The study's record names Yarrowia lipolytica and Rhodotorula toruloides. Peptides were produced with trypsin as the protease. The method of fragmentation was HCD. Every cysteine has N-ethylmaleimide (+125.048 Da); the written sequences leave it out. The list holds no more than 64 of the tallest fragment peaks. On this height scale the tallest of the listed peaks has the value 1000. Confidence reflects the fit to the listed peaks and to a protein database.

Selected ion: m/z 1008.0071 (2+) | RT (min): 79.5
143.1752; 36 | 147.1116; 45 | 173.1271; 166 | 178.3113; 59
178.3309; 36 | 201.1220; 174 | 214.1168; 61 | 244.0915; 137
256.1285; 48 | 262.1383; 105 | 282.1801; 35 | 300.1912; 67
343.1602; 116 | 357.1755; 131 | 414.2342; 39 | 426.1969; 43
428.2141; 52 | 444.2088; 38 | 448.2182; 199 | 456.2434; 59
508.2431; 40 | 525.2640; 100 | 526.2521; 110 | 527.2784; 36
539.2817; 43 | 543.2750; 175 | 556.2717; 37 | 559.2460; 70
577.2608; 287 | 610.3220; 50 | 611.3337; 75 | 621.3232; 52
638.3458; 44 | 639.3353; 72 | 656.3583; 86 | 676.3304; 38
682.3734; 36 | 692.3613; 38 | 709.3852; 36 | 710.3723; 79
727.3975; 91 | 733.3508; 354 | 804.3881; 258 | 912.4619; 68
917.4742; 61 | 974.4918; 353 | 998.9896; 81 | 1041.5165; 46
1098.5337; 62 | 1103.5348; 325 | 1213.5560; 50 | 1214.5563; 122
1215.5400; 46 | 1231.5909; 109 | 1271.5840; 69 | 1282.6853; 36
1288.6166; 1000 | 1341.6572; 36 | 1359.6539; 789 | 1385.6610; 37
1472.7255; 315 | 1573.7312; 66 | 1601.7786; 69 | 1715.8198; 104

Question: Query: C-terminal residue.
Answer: Lysine, K.

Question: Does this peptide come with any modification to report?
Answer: No modification to report.

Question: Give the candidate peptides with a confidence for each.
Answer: SLVNELAGQEGLAGVEWDK (prob. 0.99)

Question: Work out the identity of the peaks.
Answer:
147.1116 → y1
262.1383 → y2
448.2182 → y3
577.2608 → y4
676.3304 → y5
733.3508 → y6
804.3881 → y7
917.4742 → y8
974.4918 → y9
1103.5348 → y10
1231.5909 → y11
1288.6166 → y12
1359.6539 → y13
1472.7255 → y14
1601.7786 → y15
1715.8198 → y16
201.1220 → b2
300.1912 → b3
414.2342 → b4
543.2750 → b5
656.3583 → b6
727.3975 → b7
1041.5165 → b10
1098.5337 → b11
559.2460 → y4-18
1214.5563 → y11-17
1271.5840 → y12-17
1341.6572 → y13-18
282.1801 → b3-18
525.2640 → b5-18
526.2521 → b5-17
638.3458 → b6-18
639.3353 → b6-17
709.3852 → b7-18
710.3723 → b7-17
173.1271 → a2
998.9896 → precursor-18^2
214.1168 → internal VN
244.0915 → internal NE
343.1602 → internal VNE
357.1755 → internal NEL
428.2141 → internal NELA
456.2434 → internal LVNE

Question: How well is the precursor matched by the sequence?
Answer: Theoretical m/z 1008.0076; mass error -0.5 ppm.